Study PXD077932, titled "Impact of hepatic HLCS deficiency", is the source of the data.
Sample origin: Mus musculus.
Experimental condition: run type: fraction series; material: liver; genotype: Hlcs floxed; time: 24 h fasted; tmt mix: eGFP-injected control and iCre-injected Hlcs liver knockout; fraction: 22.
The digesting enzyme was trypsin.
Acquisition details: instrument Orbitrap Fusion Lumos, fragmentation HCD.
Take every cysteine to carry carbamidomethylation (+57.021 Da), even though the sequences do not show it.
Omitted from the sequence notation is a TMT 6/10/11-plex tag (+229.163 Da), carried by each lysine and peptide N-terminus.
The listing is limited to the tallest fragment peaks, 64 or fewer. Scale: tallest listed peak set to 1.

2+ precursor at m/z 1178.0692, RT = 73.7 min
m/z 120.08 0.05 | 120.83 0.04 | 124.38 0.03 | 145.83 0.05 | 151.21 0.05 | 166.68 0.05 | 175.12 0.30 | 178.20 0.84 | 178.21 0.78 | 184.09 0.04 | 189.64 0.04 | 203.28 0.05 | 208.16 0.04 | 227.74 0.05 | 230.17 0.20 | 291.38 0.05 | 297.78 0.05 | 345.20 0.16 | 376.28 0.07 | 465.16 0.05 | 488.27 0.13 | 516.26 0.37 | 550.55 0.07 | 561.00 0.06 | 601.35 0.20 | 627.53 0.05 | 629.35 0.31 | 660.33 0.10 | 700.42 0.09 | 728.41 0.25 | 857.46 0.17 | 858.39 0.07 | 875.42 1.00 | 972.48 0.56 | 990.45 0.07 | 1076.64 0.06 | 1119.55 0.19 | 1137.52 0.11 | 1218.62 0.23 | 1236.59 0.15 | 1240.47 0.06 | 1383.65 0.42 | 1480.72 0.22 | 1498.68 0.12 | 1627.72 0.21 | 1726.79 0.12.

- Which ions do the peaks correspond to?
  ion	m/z
y1 +R	175.12
y6	660.33
y9 +GGT	875.42
y10 +D	990.45
y11 +F	1137.52
y12 +V	1236.59
y13 +F	1383.65
y14 +D	1498.68
y15 +E	1627.72
y16 +V	1726.79
b1 +D	345.20
b3 +GN	516.26
b4 +L	629.35
b5 +V	728.41
b6 +E	857.46
b7 +D	972.48
b8 +F	1119.55
b9 +V	1218.62
b11 +FD	1480.72
y9-NH3	858.39
a3	488.27
a4	601.35
a5	700.42
immonium F	120.08
tag ion	230.17

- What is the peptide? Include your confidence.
  DGNLVEDFVFDGGTGEIADR - secure

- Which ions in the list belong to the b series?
  b1, b3, b4, b5, b6, b7, b8, b9 and b11.

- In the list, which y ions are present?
  y1, y6, y9, y10, y11, y12, y13, y14, y15 and y16.

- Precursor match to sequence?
  The computed m/z is 1178.0687; the error is therefore +0.4 ppm.

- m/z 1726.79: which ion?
  Assignment for m/z 1726.79: y16, i.e. the last 16 residues (VEDFVFDGGTGEIADR), charge 1+.